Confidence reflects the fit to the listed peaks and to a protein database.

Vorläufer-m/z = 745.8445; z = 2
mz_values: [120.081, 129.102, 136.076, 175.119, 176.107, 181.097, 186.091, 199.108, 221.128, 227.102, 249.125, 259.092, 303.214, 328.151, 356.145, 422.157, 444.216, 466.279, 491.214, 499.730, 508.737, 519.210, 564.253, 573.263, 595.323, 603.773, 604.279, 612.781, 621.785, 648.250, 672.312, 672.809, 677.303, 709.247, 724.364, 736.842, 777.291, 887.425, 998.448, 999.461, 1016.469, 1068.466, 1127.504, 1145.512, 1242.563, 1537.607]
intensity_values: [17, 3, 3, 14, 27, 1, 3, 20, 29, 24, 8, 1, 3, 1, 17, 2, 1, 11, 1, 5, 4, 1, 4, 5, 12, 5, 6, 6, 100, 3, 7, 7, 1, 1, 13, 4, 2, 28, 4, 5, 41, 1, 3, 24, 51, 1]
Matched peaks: {"y(1) +R": 175.119, "y(2) +K": 303.214, "y(3) +Y": 466.279, "y(4) +E": 595.323, "y(5) +E": 724.364, "y(6) +Y": 887.425, "y(6)²⁺": 444.216, "y(7) +E": 1016.469, "y(7)²⁺": 508.737, "y(8) +E": 1145.512, "y(8)²⁺": 573.263, "y(9) +P": 1242.563, "y(9)²⁺": 621.785, "y(10)²⁺ +T": 672.312, "b(2) +FT": 249.125, "y(7)-H2O": 998.448, "y(7)-H2O²⁺": 499.730, "y(8)-H2O": 1127.504, "y(8)-H2O²⁺": 564.253, "y(9)-H2O²⁺": 612.781, "a(2)": 221.128, "parent-H2O²⁺": 736.842, "internal TP-H2O": 181.097, "internal TP": 199.108, "internal PE": 227.102, "internal EE": 259.092, "internal TPE": 328.151, "internal PEE": 356.145, "internal EEY": 422.157, "internal PEEY": 519.210, "internal PEEYE": 648.250, "internal PEEYEE": 777.291, "imm(F)": 120.081, "imm(Y)": 136.076, "y(10)²⁺+i": 672.809}
Ranking: {"FTPEEYEEYKR": 0.99}
PTMs: none | Taxon: Homo sapiens | Residues whose order the peaks leave open: none

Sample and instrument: Taxon: Homo sapiens. Fragmentation mode: HCD.